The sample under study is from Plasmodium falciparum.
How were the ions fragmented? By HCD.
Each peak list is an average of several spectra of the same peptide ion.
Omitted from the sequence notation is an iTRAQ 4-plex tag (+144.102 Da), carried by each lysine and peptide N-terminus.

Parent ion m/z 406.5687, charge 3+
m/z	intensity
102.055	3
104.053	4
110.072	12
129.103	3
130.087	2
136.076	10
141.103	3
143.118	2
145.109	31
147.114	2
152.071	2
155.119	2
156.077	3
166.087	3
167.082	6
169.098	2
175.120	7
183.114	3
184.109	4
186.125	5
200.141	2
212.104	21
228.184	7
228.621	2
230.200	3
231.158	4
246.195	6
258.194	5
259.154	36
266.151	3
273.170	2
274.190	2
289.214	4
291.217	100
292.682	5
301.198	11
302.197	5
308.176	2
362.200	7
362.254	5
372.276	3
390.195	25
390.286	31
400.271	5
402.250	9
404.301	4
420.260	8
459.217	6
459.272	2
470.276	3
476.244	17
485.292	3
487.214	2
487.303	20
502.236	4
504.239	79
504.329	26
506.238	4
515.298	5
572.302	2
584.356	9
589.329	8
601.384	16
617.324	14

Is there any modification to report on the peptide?
None.

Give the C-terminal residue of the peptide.
Lysine, symbol K.

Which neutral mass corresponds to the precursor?
That works out to 1216.684 Da: (m/z − 1.00728) × 3.

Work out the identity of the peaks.
291.22	y1 +K
390.29	y2 +V
504.33	y3 +N
601.38	y4 +P
301.20	y4++
259.15	b1 +N
390.20	b2 +M
504.24	b3 +N
617.32	b4 +L
274.19	y1-NH3
372.28	y2-H2O
487.30	y3-NH3
584.36	y4-NH3
292.68	y4-NH3++
487.21	b3-NH3
231.16	a1
362.20	a2
476.24	a3
589.33	a4
184.11	internal-PN-CO
212.10	internal-PN
104.05	imm. M
145.11	tag ion

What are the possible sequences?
{"NMNLPNVK": "99%"}

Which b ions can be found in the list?
b1, b2, b3 and b4.

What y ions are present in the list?
y1, y2, y3 and y4.

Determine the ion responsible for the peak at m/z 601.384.
The peak at m/z 601.384 belongs to y4, i.e. the last 4 residues (PNVK), charge 1+.